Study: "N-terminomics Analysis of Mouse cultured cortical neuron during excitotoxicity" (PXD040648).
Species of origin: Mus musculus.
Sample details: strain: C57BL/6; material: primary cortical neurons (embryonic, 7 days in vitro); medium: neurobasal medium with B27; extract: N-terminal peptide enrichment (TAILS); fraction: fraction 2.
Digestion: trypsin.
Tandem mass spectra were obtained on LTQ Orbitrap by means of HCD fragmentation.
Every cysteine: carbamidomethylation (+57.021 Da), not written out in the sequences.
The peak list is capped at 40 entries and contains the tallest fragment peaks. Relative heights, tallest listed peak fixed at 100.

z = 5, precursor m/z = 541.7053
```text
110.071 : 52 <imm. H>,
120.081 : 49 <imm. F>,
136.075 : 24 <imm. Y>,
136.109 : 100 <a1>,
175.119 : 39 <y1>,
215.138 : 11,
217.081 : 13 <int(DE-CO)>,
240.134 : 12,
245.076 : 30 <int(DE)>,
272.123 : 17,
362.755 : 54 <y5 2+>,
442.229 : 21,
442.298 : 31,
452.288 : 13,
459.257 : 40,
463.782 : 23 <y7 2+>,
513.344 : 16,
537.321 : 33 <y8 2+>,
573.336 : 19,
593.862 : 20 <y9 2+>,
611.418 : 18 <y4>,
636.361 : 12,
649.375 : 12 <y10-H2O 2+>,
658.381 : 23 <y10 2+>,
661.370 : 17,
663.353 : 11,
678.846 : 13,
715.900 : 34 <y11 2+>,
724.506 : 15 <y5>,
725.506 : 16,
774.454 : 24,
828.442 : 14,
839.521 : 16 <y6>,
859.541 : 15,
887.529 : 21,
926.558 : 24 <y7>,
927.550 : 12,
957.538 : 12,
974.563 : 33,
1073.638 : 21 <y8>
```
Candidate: (me2+4)-MIIYRDLISHDELFSDIYK(me2+4)IR (0.40); else something unlisted (0.60)